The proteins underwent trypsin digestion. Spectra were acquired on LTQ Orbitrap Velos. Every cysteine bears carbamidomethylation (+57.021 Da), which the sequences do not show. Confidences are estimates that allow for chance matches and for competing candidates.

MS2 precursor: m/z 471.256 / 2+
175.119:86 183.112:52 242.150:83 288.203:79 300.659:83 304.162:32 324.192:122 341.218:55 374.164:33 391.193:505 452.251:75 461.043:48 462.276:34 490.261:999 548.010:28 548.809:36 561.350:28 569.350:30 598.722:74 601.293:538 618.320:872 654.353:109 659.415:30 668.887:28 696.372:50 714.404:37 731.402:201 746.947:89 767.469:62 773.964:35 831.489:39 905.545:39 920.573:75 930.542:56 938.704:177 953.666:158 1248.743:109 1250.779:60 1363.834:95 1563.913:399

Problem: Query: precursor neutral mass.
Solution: Subtract 1.00728 from the m/z and multiply the result by 2: 940.497 Da.

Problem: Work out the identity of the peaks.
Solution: 490.261 (y4+), 618.320 (y5+), 601.293 (y5-NH3+), 391.193 (y3+), 731.402 (y6+), 324.192 (b3+), 175.119 (y1+), 300.659 (y5-H2O++), 242.150 (internal LQ), 452.251 (b4+), 341.218 (internal VLQ), 183.112 (a2+), 374.164 (y3-NH3+), 304.162 (y2+)

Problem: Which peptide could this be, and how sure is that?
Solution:
- (pyro)-QVLQVSER (confidence 99%)

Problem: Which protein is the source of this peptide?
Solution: Coatomer subunit alpha (LOC112279039, A0A2K1L2U3), residues 1140 to 1147.

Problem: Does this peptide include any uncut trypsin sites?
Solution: None were missed.

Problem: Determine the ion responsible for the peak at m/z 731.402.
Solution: m/z 731.402 corresponds to y6+, i.e. the last 6 residues (LQVSER), charge 1+.

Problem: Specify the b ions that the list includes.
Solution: b3 and b4.